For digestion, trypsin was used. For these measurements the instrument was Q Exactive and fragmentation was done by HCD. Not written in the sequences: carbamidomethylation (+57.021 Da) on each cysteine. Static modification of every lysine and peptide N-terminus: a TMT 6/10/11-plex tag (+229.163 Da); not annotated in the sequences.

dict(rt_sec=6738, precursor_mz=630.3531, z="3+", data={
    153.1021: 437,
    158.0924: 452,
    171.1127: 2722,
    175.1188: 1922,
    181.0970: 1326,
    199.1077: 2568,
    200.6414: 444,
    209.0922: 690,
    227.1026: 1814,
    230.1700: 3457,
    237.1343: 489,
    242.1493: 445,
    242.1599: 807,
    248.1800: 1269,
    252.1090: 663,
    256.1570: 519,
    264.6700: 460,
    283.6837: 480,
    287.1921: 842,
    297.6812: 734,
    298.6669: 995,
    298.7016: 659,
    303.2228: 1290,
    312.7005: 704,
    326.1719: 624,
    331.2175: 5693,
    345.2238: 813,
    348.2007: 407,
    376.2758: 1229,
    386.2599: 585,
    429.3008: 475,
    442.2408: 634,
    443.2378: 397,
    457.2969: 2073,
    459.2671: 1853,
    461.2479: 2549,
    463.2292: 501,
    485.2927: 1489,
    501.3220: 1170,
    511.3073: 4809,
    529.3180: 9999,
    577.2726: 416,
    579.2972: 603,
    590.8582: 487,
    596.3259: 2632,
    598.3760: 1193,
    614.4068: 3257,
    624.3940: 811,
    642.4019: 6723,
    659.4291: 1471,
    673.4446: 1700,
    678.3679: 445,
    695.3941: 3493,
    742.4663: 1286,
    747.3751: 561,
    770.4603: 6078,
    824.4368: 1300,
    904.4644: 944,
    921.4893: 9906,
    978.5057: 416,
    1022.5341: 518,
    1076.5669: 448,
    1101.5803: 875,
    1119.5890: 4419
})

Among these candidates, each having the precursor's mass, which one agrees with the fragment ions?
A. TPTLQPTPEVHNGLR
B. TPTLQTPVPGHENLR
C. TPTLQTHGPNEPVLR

Select A (TPTLQPTPEVHNGLR). How many b and y ions match? 16 for A, 8 for B and 6 for C.

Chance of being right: 0.99
Peak assignments:
175.1188,y1
345.2238,y3
459.2671,y4
596.3259,y5
298.6669,y5 2+
695.3941,y6
348.2007,y6 2+
824.4368,y7
921.4893,y8
461.2479,y8 2+
1022.5341,y9
1119.5890,y10
331.2175,b1
529.3180,b3
642.4019,b4
770.4603,b5
158.0924,y1-NH3
442.2408,y4-NH3
579.2972,y5-NH3
678.3679,y6-NH3
904.4644,y8-NH3
1101.5803,y10-H2O
511.3073,b3-H2O
624.3940,b4-H2O
303.2228,a1
501.3220,a3
614.4068,a4
742.4663,a5
171.1127,int. GL
181.0970,int. PT-H2O
199.1077,int. PT
209.0922,int. PE-H2O
227.1026,int. PE
237.1343,int. VH
242.1493,int. LQ
252.1090,int. HN
326.1719,int. PEV
463.2292,int. PEVH
577.2726,int. PEVHN
230.1700,whole tag